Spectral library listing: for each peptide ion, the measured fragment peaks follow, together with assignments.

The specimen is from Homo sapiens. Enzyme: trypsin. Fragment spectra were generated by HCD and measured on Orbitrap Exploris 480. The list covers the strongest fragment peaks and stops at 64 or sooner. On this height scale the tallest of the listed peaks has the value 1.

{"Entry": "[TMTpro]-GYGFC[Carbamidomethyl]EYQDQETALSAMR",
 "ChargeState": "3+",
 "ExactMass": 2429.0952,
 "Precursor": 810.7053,
 "ms2": {"116.016": 0.036,"119.049": 0.057,"120.081": [0.475, "imm F"],"136.076": [1.000, "imm Y"],"158.092": [0.058, "y1-NH3"],"175.119": [0.277, "y1"],"181.061": 0.040,"181.097": 0.072,"199.071": 0.115,"213.087": 0.039,"217.097": 0.050,"226.082": 0.040,"227.066": 0.080,"230.170": 0.084,"241.082": 0.040,"244.093": [0.129, "internal QD"],"247.108": 0.077,"258.108": [0.039, "internal QE"],"262.085": [0.047, "internal C[Carbamidomethyl]E-CO"],"265.118": 0.032,"274.118": 0.051,"275.103": 0.057,"289.133": [0.090, "y2-NH3"],"290.080": [0.154, "internal C[Carbamidomethyl]E"],"292.129": [0.068, "internal YQ"],"305.214": [0.064, "tag ion"],"306.159": [0.068, "y2"],"355.125": 0.052,"360.170": [0.031, "y3-NH3"],"362.236": [0.131, "b1"],"377.196": [0.102, "y3"],"388.288": 0.033,"399.709": 0.055,"407.156": [0.039, "internal YQD"],"447.202": [0.034, "y4-NH3"],"464.228": [0.273, "y4"],"497.304": [0.058, "a2"],"525.299": [0.233, "b2"],"577.312": [0.177, "y5"],"582.320": [0.636, "b3"],"648.349": [0.194, "y6"],"701.394": [0.253, "a4"],"729.389": [0.560, "b4"],"749.397": [0.341, "y7"],"798.410": 0.183,"860.428": [0.052, "y8-H2O"],"861.425": [0.131, "a5"],"878.439": [0.226, "y8"],"889.419": [0.224, "b5"],"927.453": 0.043,"988.488": [0.039, "y9-H2O"],"989.473": [0.139, "y9-NH3"],"990.470": [0.190, "a6"],"1006.498": [0.227, "y9"],"1018.462": [0.431, "b6"],"1040.505": 0.066,"1103.516": [0.029, "y10-H2O"],"1104.507": [0.036, "y10-NH3"],"1121.526": [0.269, "y10"],"1153.530": [0.053, "a7"],"1181.524": [0.069, "b7"],"1232.560": [0.083, "y11-NH3"],"1249.585": [0.098, "y11"],"1412.647": [0.045, "y12"]}}
Confidence: almost certain, 99%